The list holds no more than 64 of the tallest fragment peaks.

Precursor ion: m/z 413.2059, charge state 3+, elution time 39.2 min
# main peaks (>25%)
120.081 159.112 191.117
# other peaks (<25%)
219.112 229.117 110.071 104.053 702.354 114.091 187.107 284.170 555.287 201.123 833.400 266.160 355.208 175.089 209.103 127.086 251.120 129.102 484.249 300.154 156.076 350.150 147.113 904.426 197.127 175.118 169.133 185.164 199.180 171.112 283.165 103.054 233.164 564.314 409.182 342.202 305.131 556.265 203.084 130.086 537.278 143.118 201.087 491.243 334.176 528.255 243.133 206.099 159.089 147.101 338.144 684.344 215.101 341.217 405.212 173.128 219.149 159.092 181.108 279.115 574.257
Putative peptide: SVFAMFAEAHK [0.99]
Formula: C57H84N14O15S | Monoisotopic mass: 1236.5961 Da | Precursor error: -0.2 ppm | Intensity explained: 78% | Bond coverage: 9 of 10 | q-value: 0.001 | Neutral mass: 1236.596 Da
Annotated peaks: 104.053 is immonium M, 110.071 is immonium H, 120.081 is immonium F, 129.102 is y1-H2O, 130.086 is y1-NH3, 147.113 is y1, 159.112 is a2, 175.089 is AM-CO internal, 181.108 is AH-CO internal, 187.107 is b2, 191.117 is FA-CO internal, 201.087 is AE internal, 203.084 is AM internal, 209.103 is AH internal, 219.112 is FA internal, 251.120 is MF-CO internal, 266.160 is y2-H2O, 279.115 is MF internal, 284.170 is y2, 334.176 is b3, 338.144 is EAH internal, 350.150 is FAM internal, 355.208 is y3, 405.212 is b4, 409.182 is AEAH internal, 484.249 is y4, 537.278 is y5-H2O, 555.287 is y5, 684.344 is y6-H2O, 702.354 is y6, 833.400 is y7, 904.426 is y8

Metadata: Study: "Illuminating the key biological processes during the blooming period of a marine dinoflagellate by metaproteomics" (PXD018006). This one is from Prorocentrum donghaiense. Sample conditions: material: cells (field phytoplankton); setting: coastal sea, dinoflagellate bloom area; extract: tryptic peptides, high-pH reversed-phase fraction. The proteins underwent trypsin digestion. The mass spectrometer used was Q Exactive HF, with HCD as the fragmentation method.